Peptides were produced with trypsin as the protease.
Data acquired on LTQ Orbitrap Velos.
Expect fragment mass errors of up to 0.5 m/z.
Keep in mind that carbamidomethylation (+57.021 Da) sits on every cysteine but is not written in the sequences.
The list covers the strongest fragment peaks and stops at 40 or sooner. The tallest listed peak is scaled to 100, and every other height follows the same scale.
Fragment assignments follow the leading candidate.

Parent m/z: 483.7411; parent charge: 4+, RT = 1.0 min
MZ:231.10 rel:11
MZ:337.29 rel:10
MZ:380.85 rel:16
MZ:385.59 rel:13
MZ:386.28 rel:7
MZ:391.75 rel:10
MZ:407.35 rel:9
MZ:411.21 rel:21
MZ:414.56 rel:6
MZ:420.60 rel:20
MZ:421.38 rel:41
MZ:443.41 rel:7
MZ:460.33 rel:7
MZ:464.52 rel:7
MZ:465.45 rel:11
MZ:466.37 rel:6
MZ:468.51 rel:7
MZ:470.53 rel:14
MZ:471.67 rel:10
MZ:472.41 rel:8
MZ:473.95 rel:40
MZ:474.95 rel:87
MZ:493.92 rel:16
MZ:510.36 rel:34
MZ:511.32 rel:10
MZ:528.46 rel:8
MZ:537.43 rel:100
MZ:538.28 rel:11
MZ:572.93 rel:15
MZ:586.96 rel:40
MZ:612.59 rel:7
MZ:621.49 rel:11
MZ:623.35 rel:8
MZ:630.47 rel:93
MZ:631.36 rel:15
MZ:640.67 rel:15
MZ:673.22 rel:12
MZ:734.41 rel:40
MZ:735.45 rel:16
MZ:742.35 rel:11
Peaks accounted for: y7++ at 443.41, y8++ at 493.92, y9++ at 537.43, y10++ at 586.96, y10+++ at 391.75, y11++ at 630.47, y12+++ at 474.95, b4 at 411.21, b5 at 510.36, b6 at 673.22, b9++ at 473.95, y9-H2O++ at 528.46, y11-H2O++ at 621.49, b7-H2O at 742.35, b8-H2O++ at 421.38, b11-H2O++ at 572.93, b12-H2O++ at 623.35, b5 M+1 at 511.32
Candidates:
1. [Delta:H(2)C(2)]-LGVDVYSVSTDTHFTHK | 80%